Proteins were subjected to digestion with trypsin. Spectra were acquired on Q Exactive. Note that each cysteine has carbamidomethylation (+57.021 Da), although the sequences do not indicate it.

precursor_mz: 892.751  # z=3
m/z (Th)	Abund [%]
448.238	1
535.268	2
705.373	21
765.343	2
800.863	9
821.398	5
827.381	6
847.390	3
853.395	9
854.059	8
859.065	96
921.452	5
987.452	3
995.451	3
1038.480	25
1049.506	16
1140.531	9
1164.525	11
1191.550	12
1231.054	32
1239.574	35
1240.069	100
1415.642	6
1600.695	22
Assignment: TPPTGFSTSSIGQNHDQTN[+0.9840]GLSLCR
ID confidence: 90%
Calculated mass: 2675.2246 Da; Matched intensity: 83%; Neutral mass: 2675.231 Da
Peak labels:
448.24,y3
535.27,y4
705.37,y6
800.86,y14++
859.07,y24+++
921.45,y8
1038.48,y19++
1049.51,y9
1140.53,y21++
1164.53,y10
1231.05,y23-NH3++
1239.57,y23++
1240.07,y23++ M+1
1415.64,y12